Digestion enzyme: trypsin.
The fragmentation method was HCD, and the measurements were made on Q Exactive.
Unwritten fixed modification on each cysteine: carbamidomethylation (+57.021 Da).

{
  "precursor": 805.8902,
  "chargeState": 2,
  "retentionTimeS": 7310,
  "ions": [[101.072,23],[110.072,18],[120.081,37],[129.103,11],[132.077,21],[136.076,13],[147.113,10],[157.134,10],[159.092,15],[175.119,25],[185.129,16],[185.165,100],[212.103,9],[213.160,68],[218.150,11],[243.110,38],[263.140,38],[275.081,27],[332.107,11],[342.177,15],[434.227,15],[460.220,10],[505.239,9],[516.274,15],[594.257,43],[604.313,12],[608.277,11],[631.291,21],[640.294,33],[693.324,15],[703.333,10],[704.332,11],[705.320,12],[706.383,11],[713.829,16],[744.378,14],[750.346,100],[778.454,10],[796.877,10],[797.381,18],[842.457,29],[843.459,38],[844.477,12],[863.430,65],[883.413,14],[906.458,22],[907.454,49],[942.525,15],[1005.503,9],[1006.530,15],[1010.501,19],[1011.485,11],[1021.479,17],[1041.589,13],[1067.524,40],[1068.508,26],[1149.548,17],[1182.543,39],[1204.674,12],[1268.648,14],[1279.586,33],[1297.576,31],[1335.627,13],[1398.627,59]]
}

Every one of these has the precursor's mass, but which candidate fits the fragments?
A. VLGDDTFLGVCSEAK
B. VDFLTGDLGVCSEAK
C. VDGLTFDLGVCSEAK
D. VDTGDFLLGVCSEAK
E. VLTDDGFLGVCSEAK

VLTDDGFLGVCSEAK, option E.

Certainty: high
Annotated peaks: 147.113 [y1], 218.150 [y2], 434.227 [y4], 594.257 [y5], 693.324 [y6], 750.346 [y7], 863.430 [y8], 1010.501 [y9], 1067.524 [y10], 1182.543 [y11], 1297.576 [y12], 1398.627 [y13], 213.160 [b2], 129.103 [y1-H2O], 185.165 [a2], 797.381 [precursor-NH3++], 332.107 [internal TDD], 120.081 [imm(F)]